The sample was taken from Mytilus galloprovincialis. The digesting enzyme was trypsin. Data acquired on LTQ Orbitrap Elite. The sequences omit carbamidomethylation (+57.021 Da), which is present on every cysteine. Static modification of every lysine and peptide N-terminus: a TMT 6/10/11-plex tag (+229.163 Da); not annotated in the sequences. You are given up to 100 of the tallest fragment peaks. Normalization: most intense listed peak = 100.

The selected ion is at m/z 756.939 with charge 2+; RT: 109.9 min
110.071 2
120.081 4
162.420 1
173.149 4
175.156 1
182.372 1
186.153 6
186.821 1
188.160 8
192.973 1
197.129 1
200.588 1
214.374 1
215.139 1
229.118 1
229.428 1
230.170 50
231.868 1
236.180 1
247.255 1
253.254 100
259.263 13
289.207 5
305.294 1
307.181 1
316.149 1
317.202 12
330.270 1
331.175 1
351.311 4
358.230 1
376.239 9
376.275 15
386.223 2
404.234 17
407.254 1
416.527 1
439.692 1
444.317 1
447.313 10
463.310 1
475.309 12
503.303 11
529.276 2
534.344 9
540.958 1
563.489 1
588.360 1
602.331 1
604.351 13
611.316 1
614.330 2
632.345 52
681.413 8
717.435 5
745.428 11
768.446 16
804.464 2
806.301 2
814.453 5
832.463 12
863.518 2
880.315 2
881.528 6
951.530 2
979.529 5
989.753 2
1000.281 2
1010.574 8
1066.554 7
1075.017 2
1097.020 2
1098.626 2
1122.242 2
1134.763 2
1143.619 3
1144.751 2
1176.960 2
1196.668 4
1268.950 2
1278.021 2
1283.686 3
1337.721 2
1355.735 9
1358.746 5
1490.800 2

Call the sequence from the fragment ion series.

The precursor appears at m/z 756.939 with charge 2+; its neutral mass is 1511.863 Da.

The y-ion series, read from the C-terminus, with a start of 19.018 (water plus a proton):
y1 376.275: +357.257 = K(+229.16)
y2 447.313: +71.038 = A
y3 534.344: +87.031 = S
y4 681.413: +147.069 = F
y5 768.446: +87.033 = S
y6 881.528: +113.082 = L/I
y7 1010.574: +129.046 = E
y(n) 1196.668: +186.094 = a mass that would fit W, or S + V
MH+ exceeds the last y ion by 316.20, corresponding to S with the terminal +229.16

b ions read from the N-terminal end; the starting point is a proton (1.007):
b1 317.202: +316.195 = S with the terminal +229.16
b2 404.234: +87.032 = S
b3 503.303: +99.069 = V
b4 632.345: +129.042 = E
b5 745.428: +113.083 = L/I
b6 832.463: +87.035 = S
b7 979.529: +147.066 = F
b8 1066.554: +87.025 = S
From the last b ion to the whole peptide (MH+ - H2O): 428.31 = a mass that would fit A + K(+229.16)

The spectrum matches SSVEISFSAK, whose calculated mass is 1511.860 Da. The ladders do not distinguish L from I.

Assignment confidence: 0.99
Peak assignments: 376.28 [y1], 447.31 [y2], 534.34 [y3], 681.41 [y4], 768.45 [y5], 881.53 [y6], 1010.57 [y7], 1196.67 [y9], 317.20 [b1], 404.23 [b2], 503.30 [b3], 632.35 [b4], 745.43 [b5], 832.46 [b6], 979.53 [b7], 1066.55 [b8], 863.52 [y6-H2O], 386.22 [b2-H2O], 614.33 [b4-H2O], 814.45 [b6-H2O], 289.21 [a1], 376.24 [a2], 475.31 [a3], 604.35 [a4], 717.44 [a5], 804.46 [a6], 951.53 [a7], 229.12 [internal VE], 316.15 [internal SVE], 120.08 [Imm-F], 230.17 [whole tag]